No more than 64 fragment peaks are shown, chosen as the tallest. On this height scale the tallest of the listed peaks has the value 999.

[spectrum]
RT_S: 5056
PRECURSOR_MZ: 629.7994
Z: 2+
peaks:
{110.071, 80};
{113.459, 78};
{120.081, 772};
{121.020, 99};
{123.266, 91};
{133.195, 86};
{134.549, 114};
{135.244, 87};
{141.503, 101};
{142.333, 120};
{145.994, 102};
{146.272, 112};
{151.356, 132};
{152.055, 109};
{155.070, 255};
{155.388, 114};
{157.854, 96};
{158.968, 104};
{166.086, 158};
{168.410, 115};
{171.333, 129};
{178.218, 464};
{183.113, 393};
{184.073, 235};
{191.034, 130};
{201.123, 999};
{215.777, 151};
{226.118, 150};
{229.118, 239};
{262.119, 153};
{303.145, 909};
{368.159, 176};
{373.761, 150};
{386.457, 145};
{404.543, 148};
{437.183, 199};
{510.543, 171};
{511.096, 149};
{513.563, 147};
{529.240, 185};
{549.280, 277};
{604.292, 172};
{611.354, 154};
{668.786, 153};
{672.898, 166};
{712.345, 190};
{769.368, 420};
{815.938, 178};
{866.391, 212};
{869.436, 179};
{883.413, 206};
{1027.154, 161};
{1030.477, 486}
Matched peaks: 201.12 [a2] | 303.15 [y2] | 120.08 [F immonium] | 1030.48 [y8] | 769.37 [y6] | 549.28 [y4] | 229.12 [b2] | 866.39 [y7-NH3] | 883.41 [y7] | 712.35 [y5] | 529.24 [b5-H2O] | 368.16 [GYF internal] | 166.09 [y1] | 262.12 [FN internal] | 110.07 [H immonium]
Possible sequences:
* EVFNGYFVHF, 99%
Formula: C63H79N13O15 | Calculated mass: 1257.5819 Da | Mass error: +1.9 ppm | Share of listed intensity explained: 48% | Backbone bonds with an ion: 7 of 9 | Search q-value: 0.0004 | Neutral mass: 1257.584 Da | Order not shown by the fragments: E1-V2, F7-V8

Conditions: The material is from Homo sapiens. Digestion protocol: none (no protease). Fragmentation was carried out by HCD, with Orbitrap Fusion Lumos as the instrument.